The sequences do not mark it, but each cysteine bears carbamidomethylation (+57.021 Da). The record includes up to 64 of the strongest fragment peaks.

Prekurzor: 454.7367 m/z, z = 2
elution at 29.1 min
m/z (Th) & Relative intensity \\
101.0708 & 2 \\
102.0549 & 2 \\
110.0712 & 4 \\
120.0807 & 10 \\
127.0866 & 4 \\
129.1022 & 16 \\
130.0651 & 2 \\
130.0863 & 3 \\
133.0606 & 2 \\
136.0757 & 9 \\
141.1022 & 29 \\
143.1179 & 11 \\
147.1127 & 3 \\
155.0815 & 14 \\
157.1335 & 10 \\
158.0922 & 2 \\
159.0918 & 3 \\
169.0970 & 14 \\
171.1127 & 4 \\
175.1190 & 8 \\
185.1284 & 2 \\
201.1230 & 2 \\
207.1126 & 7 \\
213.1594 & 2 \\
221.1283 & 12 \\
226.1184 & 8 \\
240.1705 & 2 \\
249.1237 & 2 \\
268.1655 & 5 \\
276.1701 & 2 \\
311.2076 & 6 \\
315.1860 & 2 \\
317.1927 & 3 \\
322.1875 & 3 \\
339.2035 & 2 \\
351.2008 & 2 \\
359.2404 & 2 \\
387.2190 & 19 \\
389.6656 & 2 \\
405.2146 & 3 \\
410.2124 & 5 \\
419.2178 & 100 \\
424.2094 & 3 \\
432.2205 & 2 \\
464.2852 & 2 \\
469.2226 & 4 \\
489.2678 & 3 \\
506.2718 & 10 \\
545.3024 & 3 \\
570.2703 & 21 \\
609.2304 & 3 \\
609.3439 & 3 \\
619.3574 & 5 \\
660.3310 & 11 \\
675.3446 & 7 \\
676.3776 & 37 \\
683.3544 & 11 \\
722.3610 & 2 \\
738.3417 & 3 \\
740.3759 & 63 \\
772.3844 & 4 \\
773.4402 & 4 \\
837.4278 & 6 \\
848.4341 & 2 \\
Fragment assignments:
- 120.0807: imm F
- 127.0866: int PG-CO
- 141.1022: a2
- 143.1179: int GL-CO
- 155.0815: int PG
- 158.0922: y1-NH3
- 169.0970: b2
- 171.1127: int GL
- 175.1190: y1
- 226.1184: b3
- 268.1655: int PGL
- 311.2076: a4
- 322.1875: y2
- 339.2035: b4
- 387.2190: y7-CH4SO^2
- 410.2124: y7-H2O^2
- 419.2178: y7^2
- 469.2226: y3
- 506.2718: y4-CH4SO
- 570.2703: y4
- 619.3574: y5-CH4SO
- 676.3776: y6-CH4SO
- 683.3544: y5
- 722.3610: y6-H2O
- 740.3759: y6
- 837.4278: y7
Likeliest peptide: APGLTM[Oxidation]FR
Conf.: 99%
Modified residues: oxidation on M6 | Chemical formula: C40H65N11O11S | Precursor mass error: +0.3 ppm | Precursor neutral mass: 907.459 Da
Likely interfering peptide: TFDLDAAR/2 at m/z 454.73, with b2 249.1237, y3 317.1927, y4 432.2205, y5 545.3024, y6 660.3310

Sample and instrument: Proteolysis was carried out with trypsin. Setup: Orbitrap Exploris 480, HCD.